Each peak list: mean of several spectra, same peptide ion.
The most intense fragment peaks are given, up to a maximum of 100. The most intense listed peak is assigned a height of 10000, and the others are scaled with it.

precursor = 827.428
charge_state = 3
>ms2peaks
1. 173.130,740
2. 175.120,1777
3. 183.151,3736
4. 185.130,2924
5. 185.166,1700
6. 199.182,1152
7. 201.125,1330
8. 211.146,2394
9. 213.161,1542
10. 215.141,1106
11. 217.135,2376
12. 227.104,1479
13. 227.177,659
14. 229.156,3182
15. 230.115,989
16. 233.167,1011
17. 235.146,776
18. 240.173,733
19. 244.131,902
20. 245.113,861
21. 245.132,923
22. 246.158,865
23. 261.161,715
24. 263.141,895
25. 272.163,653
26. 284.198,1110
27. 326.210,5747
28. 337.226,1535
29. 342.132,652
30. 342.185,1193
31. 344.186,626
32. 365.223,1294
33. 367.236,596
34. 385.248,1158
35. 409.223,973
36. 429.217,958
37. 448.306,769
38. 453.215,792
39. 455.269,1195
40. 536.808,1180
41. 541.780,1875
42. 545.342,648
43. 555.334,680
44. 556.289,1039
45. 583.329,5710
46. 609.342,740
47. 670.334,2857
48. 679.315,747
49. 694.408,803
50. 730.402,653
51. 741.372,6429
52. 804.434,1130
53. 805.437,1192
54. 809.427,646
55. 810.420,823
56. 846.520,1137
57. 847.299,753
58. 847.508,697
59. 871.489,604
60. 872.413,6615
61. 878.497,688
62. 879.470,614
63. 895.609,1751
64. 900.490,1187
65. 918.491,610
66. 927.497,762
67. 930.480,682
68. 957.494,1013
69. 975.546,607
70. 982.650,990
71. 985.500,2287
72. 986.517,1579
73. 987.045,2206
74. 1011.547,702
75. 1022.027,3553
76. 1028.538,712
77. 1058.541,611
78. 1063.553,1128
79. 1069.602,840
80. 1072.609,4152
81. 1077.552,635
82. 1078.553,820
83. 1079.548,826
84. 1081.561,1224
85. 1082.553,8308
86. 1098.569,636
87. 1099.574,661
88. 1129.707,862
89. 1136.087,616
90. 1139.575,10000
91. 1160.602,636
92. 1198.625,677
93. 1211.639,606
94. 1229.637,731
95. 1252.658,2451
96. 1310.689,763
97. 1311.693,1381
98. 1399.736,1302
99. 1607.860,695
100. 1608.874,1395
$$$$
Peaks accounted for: {"173.130": "int. VT-28", "175.120": "y1", "183.151": "int. PL-28", "185.130": "b2", "201.125": "int. VT", "211.146": "int. PL", "217.135": "int. LM-28", "233.167": "int. FI-28", "245.132": "int. LM", "246.158": "y2", "261.161": "int. FI", "272.163": "int. AVT", "284.198": "b3", "342.185": "int. PLM", "367.236": "b4-18", "385.248": "b4", "409.223": "y3", "541.780": "y9^2+", "556.289": "y4", "670.334": "y5", "741.372": "y6", "872.413": "y7", "900.490": "b9-18", "918.491": "b9", "985.500": "y8", "986.517": "y8 isotope", "1063.553": "b10-18", "1081.561": "b10", "1082.553": "y9", "1139.575": "y10", "1252.658": "y11", "1399.736": "y12", "1608.874": "b15"}
Proposed peptide: IAVTPTFTSYFIGPLMANFYAR
P(correct): 99%
Chemical formula: C119H174N26O30S

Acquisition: The sample under study is from Escherichia coli. Fragmented using HCD.